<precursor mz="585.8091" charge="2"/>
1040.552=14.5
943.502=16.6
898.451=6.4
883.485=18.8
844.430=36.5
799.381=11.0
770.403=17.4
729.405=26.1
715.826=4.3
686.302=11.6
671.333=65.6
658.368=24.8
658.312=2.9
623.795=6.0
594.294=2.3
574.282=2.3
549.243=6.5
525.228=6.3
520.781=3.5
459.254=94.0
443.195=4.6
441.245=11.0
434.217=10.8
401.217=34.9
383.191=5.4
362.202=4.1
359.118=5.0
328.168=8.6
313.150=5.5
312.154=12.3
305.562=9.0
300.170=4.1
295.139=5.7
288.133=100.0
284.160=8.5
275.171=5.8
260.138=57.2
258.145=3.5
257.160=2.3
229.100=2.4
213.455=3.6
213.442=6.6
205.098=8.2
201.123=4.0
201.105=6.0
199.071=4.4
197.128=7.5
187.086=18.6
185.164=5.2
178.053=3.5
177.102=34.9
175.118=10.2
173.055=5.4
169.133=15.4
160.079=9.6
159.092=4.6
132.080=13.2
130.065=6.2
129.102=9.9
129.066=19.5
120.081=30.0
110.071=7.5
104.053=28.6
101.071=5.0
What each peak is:
275.171 y2
362.202 y3
459.254 y4
574.282 y5
671.333 y6
770.403 y7
883.485 y8
288.133 b2
401.217 b3
129.102 y1-H2O
257.160 y2-H2O
258.145 y2-NH3
441.245 y4-H2O
260.138 a2
169.133 internal-VP-CO
197.128 internal-VP
295.139 internal-PSQ-H2O
300.170 internal-WL
312.154 internal-VPD
313.150 internal-PSQ
525.228 internal-PDPSQ
101.071 imm Q
159.092 imm W
Potential peptides:
1. TWLVPDPSQK, 99%
PTMs: none
Formula: C54H83N13O16
Precursor error: -3.8 ppm
Matched intensity: 52%
Backbone bonds with an ion: 7 of 9
Precursor neutral mass: 1169.604 Da
Termini: one end was not made by the enzyme
Order taken from the database: T1-W2, Q9-K10

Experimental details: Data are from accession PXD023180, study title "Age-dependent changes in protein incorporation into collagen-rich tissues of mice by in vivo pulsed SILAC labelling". Sample origin: Mus musculus. The sample: treatment: pulsed SILAC heavy lysine diet. The digest was prepared with trypsin. MS2 fragmentation method: HCD.